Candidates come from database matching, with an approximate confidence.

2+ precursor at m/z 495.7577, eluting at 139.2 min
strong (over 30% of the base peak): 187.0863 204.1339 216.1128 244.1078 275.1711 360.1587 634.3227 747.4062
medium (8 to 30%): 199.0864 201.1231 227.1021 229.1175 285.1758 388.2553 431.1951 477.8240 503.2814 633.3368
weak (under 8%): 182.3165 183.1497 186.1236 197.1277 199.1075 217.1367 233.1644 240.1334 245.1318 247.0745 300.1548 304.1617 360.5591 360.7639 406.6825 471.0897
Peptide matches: {"GWLMDLAGK": "firm"}
Theoretical neutral mass: 989.5004 Da
Intensity explained: 77%
Cleavages seen: 6 of 8
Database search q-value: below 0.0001
Source protein: 6-phosphogluconate dehydrogenase, decarboxylating, putative (CT1874, Q8KBB5)
Position in protein: 206-214
Taxon: Chlorobaculum tepidum
Precursor neutral mass: 989.501 Da
Stretches of unproven order: G1-W2, G8-K9
Marked peaks:
186.1236	y2-H2O
201.1231	internal DL-CO
204.1339	y2
216.1128	a2
217.1367	internal LM-CO
229.1175	internal DL
244.1078	b2
245.1318	internal LM
247.0745	internal MD
275.1711	y3
300.1548	internal DLA
360.1587	internal LMD
388.2553	y4
431.1951	internal MDLA
503.2814	y5
634.3227	y6
747.4062	y7

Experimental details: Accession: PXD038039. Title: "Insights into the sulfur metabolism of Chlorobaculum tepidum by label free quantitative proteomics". The biological material was derived from Chlorobaculum tepidum TLS. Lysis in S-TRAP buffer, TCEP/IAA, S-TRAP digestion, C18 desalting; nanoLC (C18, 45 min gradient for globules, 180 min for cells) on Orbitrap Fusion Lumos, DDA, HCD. Sample conditions: material: whole cell lysate; time: 20 hours post incubation. Digestion protease: trypsin. Note that fragmentation was by HCD.